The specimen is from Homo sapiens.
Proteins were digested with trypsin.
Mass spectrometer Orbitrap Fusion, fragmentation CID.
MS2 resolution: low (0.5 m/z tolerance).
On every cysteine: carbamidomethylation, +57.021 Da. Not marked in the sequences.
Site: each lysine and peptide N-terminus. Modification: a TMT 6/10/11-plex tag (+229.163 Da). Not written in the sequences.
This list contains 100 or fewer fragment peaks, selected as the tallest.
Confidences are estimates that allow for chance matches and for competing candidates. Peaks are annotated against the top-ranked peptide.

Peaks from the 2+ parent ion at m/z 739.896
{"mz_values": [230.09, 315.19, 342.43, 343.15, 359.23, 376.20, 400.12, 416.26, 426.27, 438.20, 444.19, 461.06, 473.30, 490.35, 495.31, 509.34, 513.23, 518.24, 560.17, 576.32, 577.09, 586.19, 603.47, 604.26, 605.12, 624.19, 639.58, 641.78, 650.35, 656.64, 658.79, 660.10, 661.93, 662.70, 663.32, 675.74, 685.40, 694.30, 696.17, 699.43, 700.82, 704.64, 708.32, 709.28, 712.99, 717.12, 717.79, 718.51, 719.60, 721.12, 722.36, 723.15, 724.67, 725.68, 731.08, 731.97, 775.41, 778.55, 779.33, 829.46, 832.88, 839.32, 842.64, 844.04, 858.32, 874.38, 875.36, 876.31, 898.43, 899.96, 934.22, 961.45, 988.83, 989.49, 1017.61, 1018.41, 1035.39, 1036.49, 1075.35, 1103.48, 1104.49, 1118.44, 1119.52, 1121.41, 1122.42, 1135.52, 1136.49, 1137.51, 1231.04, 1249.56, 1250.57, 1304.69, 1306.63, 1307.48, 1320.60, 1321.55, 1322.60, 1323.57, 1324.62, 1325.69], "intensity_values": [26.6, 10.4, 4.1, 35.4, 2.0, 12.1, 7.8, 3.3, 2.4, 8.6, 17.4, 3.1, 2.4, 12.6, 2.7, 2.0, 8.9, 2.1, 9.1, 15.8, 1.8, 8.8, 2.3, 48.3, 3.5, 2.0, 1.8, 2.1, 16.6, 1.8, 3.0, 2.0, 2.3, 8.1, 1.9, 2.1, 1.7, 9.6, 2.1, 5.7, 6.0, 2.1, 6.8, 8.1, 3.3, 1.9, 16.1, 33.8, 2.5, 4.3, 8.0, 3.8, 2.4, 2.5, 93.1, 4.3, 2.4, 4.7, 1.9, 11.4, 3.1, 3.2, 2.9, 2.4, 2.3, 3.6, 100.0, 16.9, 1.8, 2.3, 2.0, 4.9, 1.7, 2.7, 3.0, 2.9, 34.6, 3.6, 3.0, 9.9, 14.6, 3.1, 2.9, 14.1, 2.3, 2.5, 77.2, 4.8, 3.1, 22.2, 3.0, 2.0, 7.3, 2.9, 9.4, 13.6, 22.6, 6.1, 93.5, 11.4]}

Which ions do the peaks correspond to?
315.19  a1
343.15  b1
359.23  y1-NH3
376.20  y1
416.26  a2
426.27  b2-H2O
438.20  y5++
444.19  b2
473.30  y2-NH3
490.35  y2
518.24  y6++
576.32  a3
586.19  b3-H2O
604.26  b3
605.12  b3 M+1
650.35  y3
731.08  p-H2O++
829.46  b5
858.32  y5-NH3
875.36  y5
876.31  y5 M+1
961.45  a6
989.49  b6
1035.39  y6
1036.49  y6 M+1
1103.48  b7
1118.44  y7-H2O
1136.49  y7
1137.51  y7 M+1

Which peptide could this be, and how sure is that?
LTCPQCNK (0.99)

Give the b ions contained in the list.
b1, b2, b3, b5, b6 and b7.